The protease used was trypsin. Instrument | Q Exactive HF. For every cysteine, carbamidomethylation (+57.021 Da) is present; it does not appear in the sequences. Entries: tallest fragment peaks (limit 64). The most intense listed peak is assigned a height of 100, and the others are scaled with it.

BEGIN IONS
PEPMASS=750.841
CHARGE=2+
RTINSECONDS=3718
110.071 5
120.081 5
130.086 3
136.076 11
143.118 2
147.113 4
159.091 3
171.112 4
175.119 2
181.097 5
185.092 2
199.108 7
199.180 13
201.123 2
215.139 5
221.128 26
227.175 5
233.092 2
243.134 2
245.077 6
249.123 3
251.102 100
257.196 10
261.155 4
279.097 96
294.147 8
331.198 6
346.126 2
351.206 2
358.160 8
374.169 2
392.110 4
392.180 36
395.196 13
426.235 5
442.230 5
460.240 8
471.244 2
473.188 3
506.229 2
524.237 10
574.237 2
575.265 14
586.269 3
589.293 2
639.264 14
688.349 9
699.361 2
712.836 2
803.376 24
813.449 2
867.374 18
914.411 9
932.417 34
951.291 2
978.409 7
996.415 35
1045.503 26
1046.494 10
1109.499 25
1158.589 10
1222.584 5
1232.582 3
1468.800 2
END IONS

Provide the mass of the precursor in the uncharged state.
That works out to 1499.667 Da: (m/z − 1.00728) × 2.

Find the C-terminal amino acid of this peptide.
Lysine, written K.

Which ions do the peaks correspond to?
mz,ion
147.113,y1+ +K
294.147,y2+ +M[+15.9949]
395.196,y3+ +T
524.237,y4+ +E
639.264,y5+ +D
867.374,y7+ +DI
996.415,y8+ +E
1109.499,y9+ +L
1222.584,y10+ +L
279.097,b2+ +DY
392.180,b3+ +L
130.086,y1-NH3+
331.198,y3-CH4SO+
460.240,y4-CH4SO+
506.229,y4-H2O+
575.265,y5-CH4SO+
688.349,y6-CH4SO+
803.376,y7-CH4SO+
932.417,y8-CH4SO+
978.409,y8-H2O+
1045.503,y9-CH4SO+
1158.589,y10-CH4SO+
374.169,b3-H2O+
251.102,a2+
199.180,int. LL-CO
215.139,int. LE-CO
227.175,int. LL
243.134,int. LE
245.077,int. ED
346.126,int. DET
358.160,int. LED
471.244,int. LLED
473.188,int. EDID
136.076,imm(Y)

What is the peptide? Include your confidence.
DYLLEDIDETM[+15.9949]K
Confidence: 0.99

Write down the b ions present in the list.
b2 and b3.

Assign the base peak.
The ion observed at m/z 251.102 is a2+. It represents the first 2 residues (DY), charge 1+, minus CO.

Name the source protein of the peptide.
phosphoenolpyruvate carboxykinase (GTP) (Q9XYR4), residues 586 to 597 (shared; other genes: 1).